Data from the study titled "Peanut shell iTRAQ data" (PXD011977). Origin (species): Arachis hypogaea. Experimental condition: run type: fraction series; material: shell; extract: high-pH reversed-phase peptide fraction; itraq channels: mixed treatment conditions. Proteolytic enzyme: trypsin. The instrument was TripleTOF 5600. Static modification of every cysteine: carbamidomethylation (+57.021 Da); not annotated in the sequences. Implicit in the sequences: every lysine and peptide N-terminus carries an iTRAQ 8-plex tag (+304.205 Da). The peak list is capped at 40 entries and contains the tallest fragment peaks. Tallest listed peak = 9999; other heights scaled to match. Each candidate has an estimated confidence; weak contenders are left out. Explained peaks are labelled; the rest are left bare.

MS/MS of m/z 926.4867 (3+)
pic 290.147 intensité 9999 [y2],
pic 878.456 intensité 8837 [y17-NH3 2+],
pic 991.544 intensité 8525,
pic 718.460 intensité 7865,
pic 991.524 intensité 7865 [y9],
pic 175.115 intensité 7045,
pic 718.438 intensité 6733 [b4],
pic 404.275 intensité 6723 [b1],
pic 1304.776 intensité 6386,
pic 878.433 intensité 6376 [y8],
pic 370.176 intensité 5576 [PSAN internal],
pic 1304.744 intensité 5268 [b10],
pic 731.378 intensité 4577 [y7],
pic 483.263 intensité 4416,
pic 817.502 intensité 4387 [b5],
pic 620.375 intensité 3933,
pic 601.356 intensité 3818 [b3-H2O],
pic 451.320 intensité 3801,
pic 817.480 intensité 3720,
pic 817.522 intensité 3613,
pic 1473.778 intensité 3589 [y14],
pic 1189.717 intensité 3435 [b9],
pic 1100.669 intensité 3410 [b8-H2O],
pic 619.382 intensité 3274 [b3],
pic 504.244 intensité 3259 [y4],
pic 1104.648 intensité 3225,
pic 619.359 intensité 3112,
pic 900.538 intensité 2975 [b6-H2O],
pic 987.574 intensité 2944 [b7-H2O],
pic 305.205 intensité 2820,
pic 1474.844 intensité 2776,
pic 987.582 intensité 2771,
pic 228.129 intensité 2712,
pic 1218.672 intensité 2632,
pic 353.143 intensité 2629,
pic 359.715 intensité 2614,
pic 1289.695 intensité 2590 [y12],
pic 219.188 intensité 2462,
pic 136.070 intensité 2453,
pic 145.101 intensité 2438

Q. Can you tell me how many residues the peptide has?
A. Residues: 24.

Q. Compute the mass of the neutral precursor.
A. Result 2776.438 Da; calc: (m/z − 1.00728) × 3.

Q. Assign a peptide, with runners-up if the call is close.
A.
- VSQVVTSLADPSANIIFGAVVDDR: 0.99

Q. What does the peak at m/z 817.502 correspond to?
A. The identity of the m/z 817.502 peak is b5: the first 5 residues (VSQVV), charge 1+.

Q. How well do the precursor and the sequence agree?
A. The expected m/z is 926.5044, making the error -19.1 ppm.

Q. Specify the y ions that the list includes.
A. y2, y4, y7, y8, y9, y12 and y14.